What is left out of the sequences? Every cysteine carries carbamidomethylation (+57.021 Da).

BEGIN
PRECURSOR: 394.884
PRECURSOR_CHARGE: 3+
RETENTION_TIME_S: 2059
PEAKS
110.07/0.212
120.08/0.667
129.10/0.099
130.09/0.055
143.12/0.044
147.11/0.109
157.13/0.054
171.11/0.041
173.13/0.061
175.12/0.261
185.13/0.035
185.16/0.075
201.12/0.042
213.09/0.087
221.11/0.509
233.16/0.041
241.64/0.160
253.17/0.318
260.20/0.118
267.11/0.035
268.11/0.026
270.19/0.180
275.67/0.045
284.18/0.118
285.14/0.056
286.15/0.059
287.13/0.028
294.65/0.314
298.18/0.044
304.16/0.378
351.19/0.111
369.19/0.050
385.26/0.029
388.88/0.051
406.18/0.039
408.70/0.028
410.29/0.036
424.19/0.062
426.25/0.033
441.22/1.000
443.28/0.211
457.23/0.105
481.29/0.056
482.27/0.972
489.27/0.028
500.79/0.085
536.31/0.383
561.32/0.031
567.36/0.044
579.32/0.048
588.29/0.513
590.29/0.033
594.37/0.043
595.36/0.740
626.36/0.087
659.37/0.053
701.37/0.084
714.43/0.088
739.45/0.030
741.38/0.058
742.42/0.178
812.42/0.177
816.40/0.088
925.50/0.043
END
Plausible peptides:
1. LRPN[Deamidated]LFHER (very strong)
Modifications: deamidation on N4
Theoretical neutral mass: 1181.6305 Da
Bond coverage: 7 of 8
Protein match: Thioredoxin domain-containing protein 3 (NME8, Q8N427)
Protein positions: 322-330
Species: Homo sapiens
Peak assignments:
mz,ion
175.12,y1
304.16,y2
441.22,y3
221.11,y3^2
588.29,y4
294.65,y4^2
701.37,y5
351.19,y5^2
816.40,y6
408.70,y6^2
457.23,y7^2
270.19,b2
482.27,b4
241.64,b4^2
595.36,b5
298.18,b5^2
742.42,b6
286.15,y2-18
287.13,y2-17
424.19,y3-17
253.17,b2-17
567.36,a5
714.43,a6
388.88,precursor-18^3
213.09,internal PN[Deamidated]
267.11,internal HE
285.14,internal FH
369.19,internal RPN[Deamidated]
110.07,imm. H
120.08,imm. F

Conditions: The sample is from Homo sapiens. The data were collected using HCD fragmentation.